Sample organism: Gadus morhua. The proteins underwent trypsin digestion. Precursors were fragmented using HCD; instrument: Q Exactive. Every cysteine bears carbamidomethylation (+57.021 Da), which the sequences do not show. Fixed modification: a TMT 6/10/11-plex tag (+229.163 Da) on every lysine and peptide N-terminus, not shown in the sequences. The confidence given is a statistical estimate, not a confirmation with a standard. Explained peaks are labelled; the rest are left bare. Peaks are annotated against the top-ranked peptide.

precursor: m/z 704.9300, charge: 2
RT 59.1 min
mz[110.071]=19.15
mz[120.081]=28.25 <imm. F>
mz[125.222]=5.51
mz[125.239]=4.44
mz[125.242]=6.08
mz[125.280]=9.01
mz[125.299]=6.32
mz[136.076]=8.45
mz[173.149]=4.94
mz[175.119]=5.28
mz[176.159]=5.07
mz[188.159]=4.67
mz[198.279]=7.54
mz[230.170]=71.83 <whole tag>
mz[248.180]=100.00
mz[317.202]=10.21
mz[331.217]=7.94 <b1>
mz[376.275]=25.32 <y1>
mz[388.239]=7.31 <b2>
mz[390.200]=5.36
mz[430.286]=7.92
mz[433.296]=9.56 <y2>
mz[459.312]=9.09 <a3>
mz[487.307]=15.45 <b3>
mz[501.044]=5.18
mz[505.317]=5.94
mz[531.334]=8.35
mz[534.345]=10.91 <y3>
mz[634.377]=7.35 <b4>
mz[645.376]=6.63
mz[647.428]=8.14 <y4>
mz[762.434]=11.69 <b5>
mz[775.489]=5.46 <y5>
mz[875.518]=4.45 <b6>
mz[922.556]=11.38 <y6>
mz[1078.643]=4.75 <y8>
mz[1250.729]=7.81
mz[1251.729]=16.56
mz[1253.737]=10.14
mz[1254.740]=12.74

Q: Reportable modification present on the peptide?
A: No, nothing to report.

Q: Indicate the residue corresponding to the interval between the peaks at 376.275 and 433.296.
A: The spacing of 57.021 matches glycine (G), whose residue mass is 57.021.

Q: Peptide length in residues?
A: The peptide has 9 residues.

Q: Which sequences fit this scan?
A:
  TGVFQLTGK - 99%

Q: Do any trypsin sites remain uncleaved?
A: No, none.

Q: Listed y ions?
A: y1, y2, y3, y4, y5, y6 and y8.